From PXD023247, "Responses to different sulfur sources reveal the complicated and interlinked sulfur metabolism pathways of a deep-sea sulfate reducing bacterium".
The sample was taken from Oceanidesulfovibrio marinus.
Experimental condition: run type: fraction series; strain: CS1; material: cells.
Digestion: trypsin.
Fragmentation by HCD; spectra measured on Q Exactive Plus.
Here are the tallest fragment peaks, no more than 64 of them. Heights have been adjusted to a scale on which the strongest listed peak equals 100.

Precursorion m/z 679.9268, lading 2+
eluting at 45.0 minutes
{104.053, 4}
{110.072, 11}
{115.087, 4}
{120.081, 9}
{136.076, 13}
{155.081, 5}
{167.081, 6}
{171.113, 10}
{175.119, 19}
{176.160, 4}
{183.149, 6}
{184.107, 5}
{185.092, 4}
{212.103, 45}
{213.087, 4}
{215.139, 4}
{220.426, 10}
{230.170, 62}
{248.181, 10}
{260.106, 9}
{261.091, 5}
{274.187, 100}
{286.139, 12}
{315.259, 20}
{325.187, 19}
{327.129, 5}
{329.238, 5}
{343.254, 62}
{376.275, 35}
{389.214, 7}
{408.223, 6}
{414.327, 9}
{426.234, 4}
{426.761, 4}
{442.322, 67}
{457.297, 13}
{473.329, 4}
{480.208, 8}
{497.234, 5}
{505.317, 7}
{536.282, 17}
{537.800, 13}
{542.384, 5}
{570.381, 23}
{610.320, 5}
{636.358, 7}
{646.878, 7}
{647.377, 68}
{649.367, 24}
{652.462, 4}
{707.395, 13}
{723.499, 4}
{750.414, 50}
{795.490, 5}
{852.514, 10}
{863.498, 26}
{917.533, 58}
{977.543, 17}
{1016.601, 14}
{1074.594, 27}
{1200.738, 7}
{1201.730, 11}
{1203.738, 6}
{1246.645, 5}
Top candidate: [TMT6plex]-IVPIAMEK[TMT6plex]
Estimated confidence: 0.99
Elemental formula: C57[13C]8H113N11[15N]2O15S
Precursor mass error: -1.4 ppm
Measured neutral mass: 1357.839 Da
Termini: one end was not made by the enzyme
Order not shown by the fragments: P3-I4
Ions assigned: 376.275 -> y1, 505.317 -> y2, 636.358 -> y3, 707.395 -> y4, 917.533 -> y6, 1016.601 -> y7, 343.254 -> b1, 442.322 -> b2, 652.462 -> b4, 723.499 -> b5, 315.259 -> a1, 414.327 -> a2, 104.053 -> M immonium, 230.170 -> intact tag